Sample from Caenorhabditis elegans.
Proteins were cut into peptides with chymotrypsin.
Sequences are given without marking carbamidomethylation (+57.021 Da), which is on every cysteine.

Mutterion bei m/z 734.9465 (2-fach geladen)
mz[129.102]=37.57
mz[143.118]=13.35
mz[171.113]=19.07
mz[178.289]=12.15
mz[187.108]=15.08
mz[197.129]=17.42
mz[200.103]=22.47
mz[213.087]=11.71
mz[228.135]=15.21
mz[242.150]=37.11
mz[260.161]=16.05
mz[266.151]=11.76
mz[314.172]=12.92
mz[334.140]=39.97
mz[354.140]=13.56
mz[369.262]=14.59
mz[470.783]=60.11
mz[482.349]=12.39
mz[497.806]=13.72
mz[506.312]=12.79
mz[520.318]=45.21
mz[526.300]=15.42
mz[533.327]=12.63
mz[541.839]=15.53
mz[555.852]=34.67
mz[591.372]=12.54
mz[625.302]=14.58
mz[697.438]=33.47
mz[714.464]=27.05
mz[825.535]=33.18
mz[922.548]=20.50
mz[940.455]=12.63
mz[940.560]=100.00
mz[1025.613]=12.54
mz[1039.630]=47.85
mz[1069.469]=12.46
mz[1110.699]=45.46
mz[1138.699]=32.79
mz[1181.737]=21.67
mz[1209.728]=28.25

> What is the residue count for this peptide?
The peptide is 13 residues long.

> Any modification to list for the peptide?
No.

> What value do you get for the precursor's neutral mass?
Neutral mass: 1467.878 Da; formula: (m/z − 1.00728) × 2.

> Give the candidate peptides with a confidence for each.
  IVRITNKDVVAQL [confident, 99%]

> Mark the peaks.
143.118 = int. VA-28, 171.113 = int. VA, 200.103 = int. AQ, 242.150 = y2-18, 260.161 = y2, 314.172 = y3-17, 369.262 = b3, 470.783 = b8^2, 482.349 = b4, 520.318 = b9^2, 697.438 = b6, 825.535 = b7, 922.548 = b8-18, 940.560 = b8, 1039.630 = b9, 1110.699 = a10, 1138.699 = b10, 1181.737 = a11, 1209.728 = b11

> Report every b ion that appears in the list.
b3, b4, b6, b7, b8, b9, b10 and b11.

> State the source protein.
Large ribosomal subunit protein uL18 (rpl-5, P49405), residues 52 to 64.